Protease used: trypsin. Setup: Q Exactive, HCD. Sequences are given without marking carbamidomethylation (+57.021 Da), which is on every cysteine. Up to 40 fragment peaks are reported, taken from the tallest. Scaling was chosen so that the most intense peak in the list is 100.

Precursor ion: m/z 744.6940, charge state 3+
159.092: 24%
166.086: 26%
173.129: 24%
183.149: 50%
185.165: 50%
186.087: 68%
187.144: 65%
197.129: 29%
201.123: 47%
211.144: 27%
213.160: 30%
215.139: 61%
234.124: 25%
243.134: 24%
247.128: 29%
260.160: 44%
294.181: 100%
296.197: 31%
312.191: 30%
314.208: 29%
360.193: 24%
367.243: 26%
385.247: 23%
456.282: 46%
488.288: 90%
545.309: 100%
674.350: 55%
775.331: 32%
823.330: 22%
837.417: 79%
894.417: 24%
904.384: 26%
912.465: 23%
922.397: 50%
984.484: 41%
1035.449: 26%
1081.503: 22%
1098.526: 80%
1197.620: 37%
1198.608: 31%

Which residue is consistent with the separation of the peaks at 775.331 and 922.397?
Peak-to-peak difference 147.066; matches phenylalanine (F), residue mass 147.068.

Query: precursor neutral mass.
From (m/z − 1.00728) × 3 we get 2231.060 Da.

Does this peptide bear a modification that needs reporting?
No.

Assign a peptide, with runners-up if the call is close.
1) IVTCGEDFLVNFYEGPPFK - 99%

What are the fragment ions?
173.13: int(VT-CO)
185.17: a2
201.12: int(VT)
213.16: b2
294.18: y2
296.20: b3-H2O
314.21: b3
488.29: y4
545.31: y5
674.35: y6
775.33: b7
837.42: y7
904.38: b8-H2O
922.40: b8
984.48: y8
1081.50: y9-NH3
1098.53: y9